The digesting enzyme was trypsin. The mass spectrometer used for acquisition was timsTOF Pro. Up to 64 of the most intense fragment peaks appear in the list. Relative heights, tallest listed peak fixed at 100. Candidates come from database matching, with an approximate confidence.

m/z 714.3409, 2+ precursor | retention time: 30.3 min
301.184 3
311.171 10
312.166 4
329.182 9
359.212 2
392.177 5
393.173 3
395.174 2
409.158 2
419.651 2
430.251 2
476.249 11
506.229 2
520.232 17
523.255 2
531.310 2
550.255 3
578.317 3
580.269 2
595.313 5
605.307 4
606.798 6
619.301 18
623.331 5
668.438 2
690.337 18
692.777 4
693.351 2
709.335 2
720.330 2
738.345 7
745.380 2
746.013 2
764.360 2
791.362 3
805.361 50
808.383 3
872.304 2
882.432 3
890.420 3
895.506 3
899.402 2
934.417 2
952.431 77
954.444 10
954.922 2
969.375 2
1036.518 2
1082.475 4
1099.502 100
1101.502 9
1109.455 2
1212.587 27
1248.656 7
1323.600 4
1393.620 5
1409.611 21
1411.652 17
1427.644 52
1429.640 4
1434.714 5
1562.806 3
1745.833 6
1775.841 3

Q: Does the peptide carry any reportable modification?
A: Yes. To report: carbamidomethylation on C10.

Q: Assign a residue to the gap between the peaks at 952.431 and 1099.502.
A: The interval measures 147.071 and matches phenylalanine (F), residue mass 147.068.

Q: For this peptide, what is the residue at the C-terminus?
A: R = arginine.

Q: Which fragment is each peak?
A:
  392.177 y3 +C[+57.0215]GR
  520.232 y4 +Q
  619.301 y5 +V
  690.337 y6 +A
  805.361 y7 +D
  952.431 y8 +F
  1099.502 y9 +F
  550.255 y9^2+
  1212.587 y10 +I
  606.798 y10^2+
  329.182 b3 +NTI
  476.249 b4 +F
  623.331 b5 +F
  738.345 b6 +D
  1036.518 b9 +AVQ
  934.417 y8-H2O
  1082.475 y9-NH3
  311.171 b3-H2O
  605.307 b5-H2O
  720.330 b6-H2O
  791.362 b7-H2O
  301.184 a3
  523.255 internal-IFFD

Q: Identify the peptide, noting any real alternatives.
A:
1) NTIFFDAVQC[+57.0215]GR: 99%

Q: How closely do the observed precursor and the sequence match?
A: m/z calculated: 714.3404. Resulting error: +0.6 ppm.

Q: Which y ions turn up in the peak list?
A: y3, y4, y5, y6, y7, y8, y9 and y10.

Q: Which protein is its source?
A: Cellulose synthase 3 (CesA3, W2K5C6), residues 783 to 794; number of other genes with the same peptide: 2.